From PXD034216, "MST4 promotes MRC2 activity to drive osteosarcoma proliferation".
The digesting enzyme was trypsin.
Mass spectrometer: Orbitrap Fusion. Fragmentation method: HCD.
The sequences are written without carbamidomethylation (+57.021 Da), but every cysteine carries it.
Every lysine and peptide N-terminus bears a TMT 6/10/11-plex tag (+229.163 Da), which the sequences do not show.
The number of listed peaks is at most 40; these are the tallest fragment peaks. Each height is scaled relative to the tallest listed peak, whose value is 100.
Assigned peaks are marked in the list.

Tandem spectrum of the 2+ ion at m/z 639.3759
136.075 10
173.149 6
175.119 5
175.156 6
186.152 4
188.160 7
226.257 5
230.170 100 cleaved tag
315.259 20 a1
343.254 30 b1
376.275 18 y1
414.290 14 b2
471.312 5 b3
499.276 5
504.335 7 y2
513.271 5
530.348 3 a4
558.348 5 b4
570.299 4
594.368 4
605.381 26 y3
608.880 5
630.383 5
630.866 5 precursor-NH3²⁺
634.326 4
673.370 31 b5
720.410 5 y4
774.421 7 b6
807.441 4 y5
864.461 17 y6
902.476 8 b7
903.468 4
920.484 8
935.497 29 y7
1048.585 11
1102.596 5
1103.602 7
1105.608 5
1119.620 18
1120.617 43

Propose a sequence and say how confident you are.
LAGSDTQK (very high)

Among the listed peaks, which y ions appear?
y1, y2, y3, y4, y5, y6 and y7.

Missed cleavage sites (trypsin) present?
No missed sites.

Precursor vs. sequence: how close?
The theoretical value, m/z 639.3769, yields a relative error of -1.6 ppm.

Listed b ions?
b1, b2, b3, b4, b5, b6 and b7.